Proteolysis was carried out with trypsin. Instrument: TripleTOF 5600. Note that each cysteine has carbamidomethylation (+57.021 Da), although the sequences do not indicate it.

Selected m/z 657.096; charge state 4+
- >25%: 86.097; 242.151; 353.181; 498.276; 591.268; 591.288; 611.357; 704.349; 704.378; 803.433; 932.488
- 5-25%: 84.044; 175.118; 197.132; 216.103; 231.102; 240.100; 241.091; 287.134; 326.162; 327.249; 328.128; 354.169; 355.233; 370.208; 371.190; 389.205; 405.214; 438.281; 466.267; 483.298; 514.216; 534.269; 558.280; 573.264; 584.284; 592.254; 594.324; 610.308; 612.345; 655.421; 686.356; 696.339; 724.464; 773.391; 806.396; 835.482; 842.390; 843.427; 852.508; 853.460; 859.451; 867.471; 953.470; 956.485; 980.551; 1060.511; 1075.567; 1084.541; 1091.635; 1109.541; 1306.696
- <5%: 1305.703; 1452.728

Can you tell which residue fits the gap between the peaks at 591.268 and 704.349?
Gap: 113.081 | Match: leucine or isoleucine (L/I) | Residue mass: 113.084

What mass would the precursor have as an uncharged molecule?
Neutral mass: 2624.355 Da; formula: (m/z − 1.00728) × 4.

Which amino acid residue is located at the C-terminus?
Arginine (R).

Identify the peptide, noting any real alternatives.
LGALQQLQQQSQELQEVLGETER
How sure: 99%

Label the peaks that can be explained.
immonium E-H2O 84.044
immonium L/I 86.097
y1 175.118
b3 242.151
y2-NH3 287.134
internal QEL-H2O 353.181
b4 355.233
internal LQQ 370.208
internal QEL 371.190
y3 405.214
b5-NH3 466.267
b5 483.298
y5-H2O 573.264
y5 591.268
b6-NH3 594.324
b6 611.357
y6-H2O 686.356
y6 704.349
y7 803.433
b8-NH3 835.482
b8 852.508
b9 980.551
y9 1060.511
b12-H2O 1305.703
b12-NH3 1306.696
b13 1452.728

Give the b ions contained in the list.
b3, b4, b5, b6, b8, b9 and b13.

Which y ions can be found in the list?
y1, y3, y5, y6, y7 and y9.

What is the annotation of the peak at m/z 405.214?
Assignment for m/z 405.214: y3, i.e. the last 3 residues (TER), charge 1+.